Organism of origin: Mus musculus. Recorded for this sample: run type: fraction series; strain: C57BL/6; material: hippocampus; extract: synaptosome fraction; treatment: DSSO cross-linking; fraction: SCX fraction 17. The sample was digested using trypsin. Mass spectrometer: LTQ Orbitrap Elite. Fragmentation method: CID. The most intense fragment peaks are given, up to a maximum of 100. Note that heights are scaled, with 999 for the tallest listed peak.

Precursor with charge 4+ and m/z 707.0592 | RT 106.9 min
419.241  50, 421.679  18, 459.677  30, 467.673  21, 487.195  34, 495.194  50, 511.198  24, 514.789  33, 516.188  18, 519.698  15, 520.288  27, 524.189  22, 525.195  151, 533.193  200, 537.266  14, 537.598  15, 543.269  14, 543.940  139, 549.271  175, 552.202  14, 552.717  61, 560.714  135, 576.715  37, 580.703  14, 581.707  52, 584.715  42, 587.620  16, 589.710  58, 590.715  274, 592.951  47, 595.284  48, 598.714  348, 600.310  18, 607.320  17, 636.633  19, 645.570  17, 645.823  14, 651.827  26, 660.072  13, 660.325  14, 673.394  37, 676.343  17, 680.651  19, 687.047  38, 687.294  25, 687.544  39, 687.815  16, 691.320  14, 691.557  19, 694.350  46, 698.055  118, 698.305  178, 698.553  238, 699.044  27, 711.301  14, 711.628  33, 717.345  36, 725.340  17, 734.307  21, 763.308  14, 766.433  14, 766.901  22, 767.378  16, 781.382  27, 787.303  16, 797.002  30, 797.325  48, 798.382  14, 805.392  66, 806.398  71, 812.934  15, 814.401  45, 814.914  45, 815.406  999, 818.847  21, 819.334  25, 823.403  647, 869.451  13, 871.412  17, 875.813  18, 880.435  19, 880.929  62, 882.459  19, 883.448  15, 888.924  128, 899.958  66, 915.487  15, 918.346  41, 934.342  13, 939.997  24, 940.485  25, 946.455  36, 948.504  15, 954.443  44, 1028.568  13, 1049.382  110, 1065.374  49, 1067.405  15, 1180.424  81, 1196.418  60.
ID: SSVHSEC[+57.0215]MMMPVM[+15.9949]LGDHVSSSTFPR, weak; SSVHSEC[+57.0215]MMM[+15.9949]PVMLGDHVSSSTFPR, very weak; SSVHSEC[+57.0215]MM[+15.9949]MPVMLGDHVSSSTFPR, very weak
Same sequence; the site is what is uncertain.
Protein match: Disks large-associated protein 2 (Dlgap2, Q8BJ42)
Peak identities (best match): 419.241 (y3); 459.677 (b8 2+); 516.188 (b9-H2O 2+); 520.288 (y4); 525.195 (b9 2+); 549.271 (y15 3+); 581.707 (b10-H2O 2+); 590.715 (b10 2+); 592.951 (y16 3+); 595.284 (y11 2+); 607.320 (y5); 636.633 (y17 3+); 651.827 (y12 2+); 676.343 (y6-H2O); 694.350 (y6); 711.301 (b19 3+); 711.628 (b19 3+ isotope); 725.340 (y13 2+); 781.382 (y7); 787.303 (b7); 814.401 (y15-H2O 2+); 823.403 (y15 2+); 888.924 (y16 2+); 918.346 (b8); 954.443 (y17 2+); 1049.382 (b9); 1180.424 (b10)